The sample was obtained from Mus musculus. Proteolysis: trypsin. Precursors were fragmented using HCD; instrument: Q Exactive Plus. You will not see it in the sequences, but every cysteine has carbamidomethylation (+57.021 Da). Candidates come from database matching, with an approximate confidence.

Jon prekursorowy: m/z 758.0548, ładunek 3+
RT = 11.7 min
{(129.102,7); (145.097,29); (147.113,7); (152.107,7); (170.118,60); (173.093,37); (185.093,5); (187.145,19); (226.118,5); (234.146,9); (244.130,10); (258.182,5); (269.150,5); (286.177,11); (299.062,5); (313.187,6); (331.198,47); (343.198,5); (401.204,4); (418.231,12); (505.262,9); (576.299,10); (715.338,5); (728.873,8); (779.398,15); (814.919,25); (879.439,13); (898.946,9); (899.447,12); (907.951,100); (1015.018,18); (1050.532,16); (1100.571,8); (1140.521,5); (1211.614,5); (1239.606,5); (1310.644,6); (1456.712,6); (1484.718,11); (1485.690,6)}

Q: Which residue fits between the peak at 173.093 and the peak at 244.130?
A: Between the peaks lies a gap of 71.037, matching alanine (A), for which the residue mass is 71.037.

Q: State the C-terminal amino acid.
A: Residue: lysine (K).

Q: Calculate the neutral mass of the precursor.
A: That works out to 2271.143 Da: (m/z − 1.00728) × 3.

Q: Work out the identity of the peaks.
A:
147.113 → y_1
234.146 → y_2
331.198 → y_3
418.231 → y_4
505.262 → y_5
576.299 → y_6
728.873 → y_15^2+
779.398 → y_16^2+
814.919 → y_17^2+
879.439 → y_18^2+
907.951 → y_19^2+
1015.018 → y_20^2+
1050.532 → y_21^2+
173.093 → b_2
244.130 → b_3
129.102 → y_1-H2O
313.187 → y_3-H2O
401.204 → y_4-NH3
898.946 → y_19-H2O^2+
226.118 → b_3-H2O
145.097 → a_2
185.093 → internal-SP
258.182 → internal-AK(hib)-CO
286.177 → internal-AK(hib)
343.198 → internal-AK(hib)G
899.447 → y_19-H2O^2+ 13C

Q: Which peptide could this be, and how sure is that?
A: TAAK(hib)GEATAERPGEAAVASSPSK
Match probability: 90%
Alternative assignments: none

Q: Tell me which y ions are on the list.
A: y1, y2, y3, y4, y5, y6, y15, y16, y17, y18, y19, y20 and y21.